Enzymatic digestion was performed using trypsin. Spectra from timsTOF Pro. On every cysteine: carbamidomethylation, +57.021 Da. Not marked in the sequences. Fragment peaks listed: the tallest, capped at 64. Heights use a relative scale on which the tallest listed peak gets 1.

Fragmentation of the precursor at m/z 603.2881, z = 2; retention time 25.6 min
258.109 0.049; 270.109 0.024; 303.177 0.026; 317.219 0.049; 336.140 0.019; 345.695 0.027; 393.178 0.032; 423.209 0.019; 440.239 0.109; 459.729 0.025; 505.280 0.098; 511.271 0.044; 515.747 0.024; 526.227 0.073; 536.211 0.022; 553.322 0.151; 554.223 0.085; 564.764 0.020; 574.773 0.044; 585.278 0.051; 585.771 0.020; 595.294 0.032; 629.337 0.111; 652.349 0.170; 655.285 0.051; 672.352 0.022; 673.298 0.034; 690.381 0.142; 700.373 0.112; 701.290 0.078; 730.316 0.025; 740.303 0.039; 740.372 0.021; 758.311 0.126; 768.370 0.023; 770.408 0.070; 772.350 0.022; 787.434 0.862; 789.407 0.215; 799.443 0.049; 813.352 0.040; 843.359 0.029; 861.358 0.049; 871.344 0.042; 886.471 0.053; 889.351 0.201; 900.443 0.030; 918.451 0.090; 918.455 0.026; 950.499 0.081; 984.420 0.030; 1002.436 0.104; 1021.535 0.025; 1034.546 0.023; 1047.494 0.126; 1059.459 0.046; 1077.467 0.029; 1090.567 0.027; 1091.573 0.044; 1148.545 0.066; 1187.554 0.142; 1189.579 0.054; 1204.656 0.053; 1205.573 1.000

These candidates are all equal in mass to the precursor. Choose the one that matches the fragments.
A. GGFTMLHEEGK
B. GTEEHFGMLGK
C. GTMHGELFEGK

Answer B: GTEEHFGMLGK. The number of matched b and y ions is 4 for A, 15 for B and 5 for C.

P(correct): 99%
Peak identities: b3-H2O = 270.11 | y3 = 317.22 | int. FGM = 336.14 | y8^2 = 459.73 | y5 = 505.28 | a5 = 526.23 | b5-H2O = 536.21 | b5 = 554.22 | y10^2 = 574.77 | y6 = 652.35 | a6 = 673.30 | b6 = 701.29 | a7 = 730.32 | b7-H2O = 740.30 | b7 = 758.31 | y7 = 789.41 | a8 = 861.36 | b8-H2O = 871.34 | b8 = 889.35 | y8-H2O = 900.44 | y8 = 918.45 | b9-H2O = 984.42 | b9 = 1002.44 | y9 = 1047.49 | b10 = 1059.46 | y10 = 1148.55